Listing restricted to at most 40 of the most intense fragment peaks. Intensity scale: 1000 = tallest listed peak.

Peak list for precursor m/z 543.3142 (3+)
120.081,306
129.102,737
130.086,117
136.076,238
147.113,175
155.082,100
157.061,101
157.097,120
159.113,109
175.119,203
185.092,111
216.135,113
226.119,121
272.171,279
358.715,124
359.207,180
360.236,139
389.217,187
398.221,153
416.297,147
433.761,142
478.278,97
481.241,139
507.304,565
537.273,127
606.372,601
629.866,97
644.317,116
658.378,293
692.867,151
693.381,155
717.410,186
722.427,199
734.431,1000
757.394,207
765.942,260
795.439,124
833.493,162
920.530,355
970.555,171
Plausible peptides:
1. PSKGPLQSVQVFGRK: very strong, 99%
PTMs: none
Theoretical neutral mass: 1626.9206 Da
Explained intensity: 71%
Backbone bonds with an ion: 11 of 14
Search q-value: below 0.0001
Source protein: Small ribosomal subunit protein uS9 (Rps16, P14131)
Residues: 2-16
Organism: Mus musculus
Precursor neutral mass: 1626.921 Da
Order taken from the database: P5-Q7, G13-R14
Peak annotations: imm(F) (120.081); y1-H2O (129.102); y1-NH3 (130.086); y1 (147.113); int GP (155.082); b3++ (157.097); b2 (185.092); int SK (216.135); y6-NH3++ (359.207); y3 (360.236); b8-H2O++ (389.217); b8++ (398.221); y4 (507.304); y5 (606.372); y11++ (629.866); y12++ (658.378); y6-NH3 (717.410); y13++ (722.427); y6 (734.431); y14++ (765.942); b8 (795.439); y7 (833.493); y8 (920.530)

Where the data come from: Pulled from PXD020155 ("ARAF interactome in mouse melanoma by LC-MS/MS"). The sample was obtained from Mus musculus. Experimental condition: strain: NRAS-mutated mouse melanoma cells; material: cultured melanoma cells; medium: HAM F-12 with 10% fetal bovine serum; extract: anti-ARAF immunoprecipitation, on-bead tryptic digest. Digestion of the proteins employed trypsin. The mass spectrometer used was Q Exactive HF-X, with HCD as the fragmentation method.